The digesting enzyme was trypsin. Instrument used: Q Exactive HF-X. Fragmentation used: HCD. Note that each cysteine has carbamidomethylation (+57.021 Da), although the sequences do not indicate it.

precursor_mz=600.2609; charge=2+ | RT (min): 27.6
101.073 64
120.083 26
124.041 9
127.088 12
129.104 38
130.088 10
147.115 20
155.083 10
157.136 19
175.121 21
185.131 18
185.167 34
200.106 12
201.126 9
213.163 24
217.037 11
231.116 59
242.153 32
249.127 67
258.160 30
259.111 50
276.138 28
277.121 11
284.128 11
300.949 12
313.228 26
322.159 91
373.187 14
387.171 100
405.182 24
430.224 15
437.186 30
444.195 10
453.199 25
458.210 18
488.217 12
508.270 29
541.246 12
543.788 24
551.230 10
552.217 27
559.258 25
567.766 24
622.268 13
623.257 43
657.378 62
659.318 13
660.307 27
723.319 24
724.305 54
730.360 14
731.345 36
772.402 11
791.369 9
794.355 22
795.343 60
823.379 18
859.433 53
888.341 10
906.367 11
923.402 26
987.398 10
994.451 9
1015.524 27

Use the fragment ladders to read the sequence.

The uncharged mass of the precursor at m/z 600.2609 (2+) is 1198.507 Da.

Starting from water plus a proton (19.018), the y series reads from the C-terminus:
y1 175.121: +156.103 = R
y2 322.159: +147.038 = M(+15.99)
y3 437.186: +115.027 = a mass that would fit D
y4 552.217: +115.031 = D
y5 623.257: +71.040 = A
y6 724.305: +101.048 = T
y7 795.343: +71.038 = A
y8 923.402: +128.059 = Q
Mass difference, last y ion to MH+: 276.11 = possibly E + F

Stepping through the b ions from the N-terminus, beginning from a proton (1.007):
b2 277.121: +276.114 = possibly E + F
b3 405.182: +128.061 = Q

These singly charged ions give only part of the sequence: [gap 276.114]QATAD[gap 115.027]M(+15.99)R.

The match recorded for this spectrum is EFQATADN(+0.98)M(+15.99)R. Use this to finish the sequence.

EF accounts for the 276.114 gap (calc. 276.111).
N(+0.98) accounts for the 115.027 gap (calc. 115.027).
The whole peptide comes to 1198.492 Da, against 1198.507 measured.

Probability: 0.99
Peak identities: b3-H2O (387.17) | y2 (322.16) | a2 (249.13) | immonium Q (101.07) | y7 (795.34) | y6 (724.31) | b2-H2O (259.11) | y5 (623.26) | y7-CH4SO (731.35) | y2-CH4SO (258.16) | y3 (437.19) | int FQ (276.14) | y6-CH4SO (660.31) | y4 (552.22) | immonium F (120.08) | y8 (923.40) | b5-H2O (559.26) | y8-H2O^2+ (453.20) | b3 (405.18) | y1 (175.12) | b4-H2O (458.21) | y3-CH4SO (373.19) | int QA (200.11) | y4-CH4SO (488.22) | b2 (277.12) | y8-NH3 (906.37)